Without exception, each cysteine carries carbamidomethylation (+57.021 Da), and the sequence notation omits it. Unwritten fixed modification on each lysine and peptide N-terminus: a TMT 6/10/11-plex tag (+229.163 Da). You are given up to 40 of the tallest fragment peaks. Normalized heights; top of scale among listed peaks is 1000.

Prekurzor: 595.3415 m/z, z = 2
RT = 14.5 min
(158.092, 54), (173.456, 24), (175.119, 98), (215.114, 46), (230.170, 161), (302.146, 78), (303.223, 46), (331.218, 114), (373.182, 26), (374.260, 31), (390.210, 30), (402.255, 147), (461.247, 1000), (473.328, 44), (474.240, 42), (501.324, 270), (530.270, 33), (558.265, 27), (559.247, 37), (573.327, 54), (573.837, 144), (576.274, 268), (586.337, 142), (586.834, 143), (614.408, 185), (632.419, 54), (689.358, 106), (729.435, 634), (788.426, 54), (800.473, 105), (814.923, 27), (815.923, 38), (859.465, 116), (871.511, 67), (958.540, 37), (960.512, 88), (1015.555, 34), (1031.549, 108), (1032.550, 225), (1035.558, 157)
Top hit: TAVIN[Deamidated]AASGR, 99%
Mods: deamidation on N5
Chemical formula: C47[13C]4H89N14[15N]O17
Mass error: +1.6 ppm
Share of listed intensity explained: 80%
Bonds covered: 9 of 9
Protein: Maltose/maltodextrin-binding periplasmic protein (malE, P0AEX9)
Precursor neutral mass: 1188.668 Da
Stretches of unproven order: none
Peak annotations: y1-NH3 at 158.09 | y1 at 175.12 | y2-NH3 at 215.11 | intact tag at 230.17 | y3-NH3 at 302.15 | a1 at 303.22 | b1 at 331.22 | y4-NH3 at 373.18 | a2 at 374.26 | y4 at 390.21 | b2 at 402.26 | y5 at 461.25 | a3 at 473.33 | b3 at 501.32 | y6-H2O at 558.27 | y6-NH3 at 559.25 | y6 at 576.27 | prec-H2O^2 at 586.34 | prec-H2O^2 iso1 at 586.83 | b4 at 614.41 | y7 at 689.36 | b5 at 729.44 | y8 at 788.43 | b6 at 800.47 | y9 at 859.47 | b7 at 871.51 | b8 at 958.54 | b9 at 1015.56

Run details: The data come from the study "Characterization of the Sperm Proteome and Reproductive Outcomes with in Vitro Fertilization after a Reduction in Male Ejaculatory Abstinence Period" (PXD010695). Sample source (organism): Homo sapiens. The study asks why semen from a short ejaculatory abstinence gives better sperm quality and IVF outcomes. Normal men gave a semen sample after 3–7 days of abstinence and a second one after 1–3 hours, and sperm proteomes and protein lysine modifications were compared between the two abstinence periods. The sample: material: sperm from semen; clinical group: normal. Proteins were digested with trypsin. Instrument: Orbitrap Fusion, HCD.